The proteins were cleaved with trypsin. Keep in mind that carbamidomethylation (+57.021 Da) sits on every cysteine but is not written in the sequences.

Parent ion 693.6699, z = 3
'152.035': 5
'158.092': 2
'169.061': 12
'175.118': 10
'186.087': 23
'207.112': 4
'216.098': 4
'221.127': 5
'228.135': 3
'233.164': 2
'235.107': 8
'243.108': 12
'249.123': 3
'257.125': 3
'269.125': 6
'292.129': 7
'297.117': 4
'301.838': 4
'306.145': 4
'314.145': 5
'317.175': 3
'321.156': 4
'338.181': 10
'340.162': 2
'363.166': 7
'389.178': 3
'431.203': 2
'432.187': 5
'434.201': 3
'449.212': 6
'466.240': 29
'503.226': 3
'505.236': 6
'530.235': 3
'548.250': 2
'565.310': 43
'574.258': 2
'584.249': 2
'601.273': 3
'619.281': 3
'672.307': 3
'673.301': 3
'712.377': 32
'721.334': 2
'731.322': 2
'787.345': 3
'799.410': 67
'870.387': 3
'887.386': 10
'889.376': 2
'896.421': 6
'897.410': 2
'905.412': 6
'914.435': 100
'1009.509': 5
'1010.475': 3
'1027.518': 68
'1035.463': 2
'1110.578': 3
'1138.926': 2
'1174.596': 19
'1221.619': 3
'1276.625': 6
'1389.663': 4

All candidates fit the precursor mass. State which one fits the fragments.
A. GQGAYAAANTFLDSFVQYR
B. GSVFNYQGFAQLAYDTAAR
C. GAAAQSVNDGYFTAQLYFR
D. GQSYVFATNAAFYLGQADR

A.

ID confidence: 99%
Fragment matches: 175.118 -> y1; 338.181 -> y2; 466.240 -> y3; 565.310 -> y4; 712.377 -> y5; 799.410 -> y6; 914.435 -> y7; 1027.518 -> y8; 1174.596 -> y9; 186.087 -> b2; 243.108 -> b3; 314.145 -> b4; 548.250 -> b6; 619.281 -> b7; 905.412 -> b10; 321.156 -> y2-NH3; 449.212 -> y3-NH3; 896.421 -> y7-H2O; 897.410 -> y7-NH3; 1009.509 -> y8-H2O; 169.061 -> b2-NH3; 297.117 -> b4-NH3; 530.235 -> b6-H2O; 601.273 -> b7-H2O; 672.307 -> b8-H2O; 158.092 -> a2; 207.112 -> int(AY-CO); 216.098 -> int(NT); 221.127 -> int(TF-CO); 228.135 -> int(VQ); 235.107 -> int(AY); 249.123 -> int(TF); 257.125 -> int(QGA); 292.129 -> int(QY); 306.145 -> int(AYA); 363.166 -> int(NTF); 434.201 -> int(ANTF)